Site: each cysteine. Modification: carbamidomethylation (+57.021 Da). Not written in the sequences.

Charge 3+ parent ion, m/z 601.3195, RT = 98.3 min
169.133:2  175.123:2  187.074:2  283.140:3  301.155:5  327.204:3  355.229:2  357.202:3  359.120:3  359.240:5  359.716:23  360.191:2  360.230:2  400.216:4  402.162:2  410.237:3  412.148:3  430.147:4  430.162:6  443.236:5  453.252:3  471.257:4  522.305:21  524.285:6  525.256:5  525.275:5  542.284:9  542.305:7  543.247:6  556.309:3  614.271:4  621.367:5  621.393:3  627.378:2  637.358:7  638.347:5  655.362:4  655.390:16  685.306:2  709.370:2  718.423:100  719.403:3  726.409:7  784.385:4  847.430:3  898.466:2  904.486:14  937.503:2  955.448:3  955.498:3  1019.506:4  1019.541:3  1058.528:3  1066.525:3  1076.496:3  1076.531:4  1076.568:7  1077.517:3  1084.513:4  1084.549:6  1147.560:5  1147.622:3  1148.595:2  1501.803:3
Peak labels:
b(3)-H2O	283.140
b(3)	301.155
internal AAIA	327.204
internal GDGE	359.120
y(3)	359.240
y(6)^2	359.716
internal PVY	360.191
b(4)	400.216
b(5)-H2O	453.252
b(5)	471.257
y(4)	522.305
b(6)-H2O	524.285
b(6)-NH3	525.275
b(6)	542.284
y(5)	621.367
a(7)	627.378
b(7)-H2O	637.358
b(7)-NH3	638.347
b(7)	655.390
y(6)	718.423
b(8)	726.409
b(10)	898.466
y(8)	904.486
b(11)	955.498
y(9)	1019.506
y(10)-H2O	1058.528
b(12)-H2O	1066.525
y(10)	1076.531
b(12)	1084.513
y(11)	1147.560
y(15)	1501.803
Candidate: NSVVAAIAGDGEPVYIAR - very strong, 99%
Mods: none
Formula: C79H128N22O26
Calculated mass: 1800.9370 Da
Matched intensity: 71%
Protein: Uncharacterized protein (D915_004249, A0A4E0RET5)
Species: Fasciola hepatica
Neutral mass: 1800.937 Da
Residues whose order the peaks leave open: N1-V3, I16-R18

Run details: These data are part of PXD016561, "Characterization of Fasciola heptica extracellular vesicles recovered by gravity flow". Source species: Fasciola hepatica. Conditions of this sample: material: extracellular vesicles from excretory-secretory products; time: adult stage, 5 h culture; extract: gravity flow dialysis isolation. The enzyme used for digestion was trypsin.